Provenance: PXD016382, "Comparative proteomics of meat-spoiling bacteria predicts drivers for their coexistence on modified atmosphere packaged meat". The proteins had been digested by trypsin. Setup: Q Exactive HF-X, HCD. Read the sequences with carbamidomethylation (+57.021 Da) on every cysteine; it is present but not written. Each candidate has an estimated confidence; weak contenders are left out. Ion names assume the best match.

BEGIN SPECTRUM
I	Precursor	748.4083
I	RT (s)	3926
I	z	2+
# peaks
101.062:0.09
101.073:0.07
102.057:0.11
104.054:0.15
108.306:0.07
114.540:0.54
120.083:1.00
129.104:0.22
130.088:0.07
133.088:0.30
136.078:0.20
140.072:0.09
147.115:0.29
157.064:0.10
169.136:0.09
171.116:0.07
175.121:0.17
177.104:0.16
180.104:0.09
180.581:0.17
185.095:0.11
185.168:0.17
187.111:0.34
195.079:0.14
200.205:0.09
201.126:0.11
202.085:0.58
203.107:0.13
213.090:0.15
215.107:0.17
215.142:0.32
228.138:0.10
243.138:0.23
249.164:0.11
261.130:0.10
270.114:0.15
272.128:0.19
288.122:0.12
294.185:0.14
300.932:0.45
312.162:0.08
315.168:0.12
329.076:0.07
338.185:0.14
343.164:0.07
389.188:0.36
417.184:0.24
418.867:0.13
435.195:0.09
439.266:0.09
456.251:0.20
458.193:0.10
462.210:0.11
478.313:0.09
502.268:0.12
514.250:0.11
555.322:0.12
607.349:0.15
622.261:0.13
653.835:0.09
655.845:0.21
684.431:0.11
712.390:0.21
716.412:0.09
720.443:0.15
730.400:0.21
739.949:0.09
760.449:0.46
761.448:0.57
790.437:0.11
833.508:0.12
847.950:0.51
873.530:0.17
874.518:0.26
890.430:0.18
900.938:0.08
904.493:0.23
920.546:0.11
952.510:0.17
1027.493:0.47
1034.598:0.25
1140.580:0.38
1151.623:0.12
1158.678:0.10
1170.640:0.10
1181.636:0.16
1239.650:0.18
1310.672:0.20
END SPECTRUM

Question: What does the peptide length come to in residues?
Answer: Peptide length = 13 residues.

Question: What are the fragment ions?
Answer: E immonium 102.06 | M immonium 104.05 | F immonium 120.08 | y1-H2O 129.10 | y1-NH3 130.09 | y1 147.12 | b2 202.09 | y2 294.19 | b3 315.17 | b4 462.21 | y4 478.31 | y5 607.35 | y6 720.44 | y7 833.51 | y8 920.55 | y9 1034.60 | y10 1181.64

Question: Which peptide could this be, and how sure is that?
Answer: SNIM[+15.9949]NSILEAIFK
Match confidence: 0.99

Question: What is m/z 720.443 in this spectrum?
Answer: The signal at m/z 720.443 is annotated y6: the last 6 residues (LEAIFK), charge 1+.

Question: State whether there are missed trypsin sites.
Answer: No missed cleavages.

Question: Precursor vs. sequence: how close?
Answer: The deviation from the calculated m/z of 748.3949 is +17.9 ppm.

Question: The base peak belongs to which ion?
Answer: The signal at m/z 120.083 is annotated F immonium: the immonium ion of phenylalanine.